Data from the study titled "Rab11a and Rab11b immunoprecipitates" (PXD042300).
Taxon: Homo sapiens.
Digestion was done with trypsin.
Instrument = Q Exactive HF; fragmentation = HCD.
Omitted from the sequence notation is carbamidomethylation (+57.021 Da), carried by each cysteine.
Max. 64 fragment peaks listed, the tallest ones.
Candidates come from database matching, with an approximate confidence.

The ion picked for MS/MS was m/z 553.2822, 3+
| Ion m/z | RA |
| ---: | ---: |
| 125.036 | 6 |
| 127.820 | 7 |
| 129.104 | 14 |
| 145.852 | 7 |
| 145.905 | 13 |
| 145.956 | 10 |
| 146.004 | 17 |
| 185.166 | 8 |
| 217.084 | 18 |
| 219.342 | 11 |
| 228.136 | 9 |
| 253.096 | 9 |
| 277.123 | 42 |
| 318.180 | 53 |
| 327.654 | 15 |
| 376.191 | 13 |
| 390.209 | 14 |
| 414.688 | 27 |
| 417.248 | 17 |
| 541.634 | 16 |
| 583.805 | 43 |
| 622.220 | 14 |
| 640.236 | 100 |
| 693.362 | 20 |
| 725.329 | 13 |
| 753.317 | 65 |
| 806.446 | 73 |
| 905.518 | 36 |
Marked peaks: 318.18 [y3 +GNK]; 417.25 [y4 +V]; 693.36 [y6 +M[Dioxidation]L]; 806.45 [y7 +I]; 905.52 [y8 +V]; 253.10 [b2 +DH]; 640.24 [b6]; 753.32 [b7 +I]; 129.10 [y1-H2O]; 622.22 [b6-H2O]; 725.33 [a7]; 228.14 [int(NI)]; 277.12 [int(IM[Dioxidation])]; 376.19 [int(VIM[Dioxidation])]; 390.21 [int(IM[Dioxidation]L)]
Suggested sequence: DHADSNIVIM[Dioxidation]LVGNK 85% or anything else 15%
Mods: dioxidation on M10; Elemental formula: C69H116N20O25S; Precursor mass error: +6.4 ppm; Matched intensity: 71%; Bond coverage: 7 of 14; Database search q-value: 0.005